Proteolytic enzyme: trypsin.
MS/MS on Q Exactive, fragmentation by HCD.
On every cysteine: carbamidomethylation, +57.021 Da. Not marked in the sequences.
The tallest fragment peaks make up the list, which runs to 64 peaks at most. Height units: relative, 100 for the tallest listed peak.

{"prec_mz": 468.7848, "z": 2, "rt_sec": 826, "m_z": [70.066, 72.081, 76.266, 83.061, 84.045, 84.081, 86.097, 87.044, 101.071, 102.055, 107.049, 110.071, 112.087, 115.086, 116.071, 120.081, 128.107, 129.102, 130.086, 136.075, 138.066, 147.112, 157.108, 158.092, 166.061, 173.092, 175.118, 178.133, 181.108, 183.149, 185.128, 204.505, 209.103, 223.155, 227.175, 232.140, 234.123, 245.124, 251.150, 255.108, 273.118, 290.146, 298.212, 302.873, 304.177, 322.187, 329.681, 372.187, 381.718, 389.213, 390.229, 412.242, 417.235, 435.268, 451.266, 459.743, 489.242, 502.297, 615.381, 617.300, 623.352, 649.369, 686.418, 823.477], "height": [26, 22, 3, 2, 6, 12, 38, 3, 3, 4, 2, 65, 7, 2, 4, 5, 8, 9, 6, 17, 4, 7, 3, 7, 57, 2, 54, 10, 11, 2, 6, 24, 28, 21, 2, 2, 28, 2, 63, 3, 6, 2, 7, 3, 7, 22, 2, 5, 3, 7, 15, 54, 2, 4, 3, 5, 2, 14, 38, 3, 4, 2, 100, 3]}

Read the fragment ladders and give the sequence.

Precursor record: m/z 468.7848 | charge 2+ | neutral mass 935.555 Da.

The y ladder begins at 19.018 (water plus a proton) and is read from the C-terminus:
y1 175.118: +156.100 = R
y2 290.146: +115.028 = D
y3 389.213: +99.067 = V
y4 502.297: +113.084 = L/I
y5 615.381: +113.084 = L/I
y6 686.418: +71.037 = A
y7 823.477: +137.059 = H
Step from the final y ion to the whole peptide (MH+): 113.09 = L/I

Reading from the N-terminal end, the b series starts at a proton (1.007):
b2 251.150: +250.143 = a gap that may be H + L/I (this step gives no order)
b3 322.187: +71.037 = A
b4 435.268: +113.081 = L/I

The match is the peptide IHALLVDR. Its calculated mass is 935.555 Da. Note that the steps do not separate L from I.

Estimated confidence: 99%
Matched peaks:
Imm-V: 72.081
Imm-L/I: 86.097
Imm-H: 110.071
Imm-R-NH3: 112.087
y1-H2O: 157.108
y1-NH3: 158.092
y1: 175.118
int(HA-CO): 181.108
int(AL): 185.128
int(HA): 209.103
a2: 223.155
int(LL): 227.175
b2: 251.150
y2-NH3: 273.118
y2: 290.146
int(ALL): 298.212
b3-H2O: 304.177
b3: 322.187
y3-NH3: 372.187
y3: 389.213
y7++: 412.242
b4: 435.268
y4: 502.297
y5: 615.381
y6: 686.418
y7: 823.477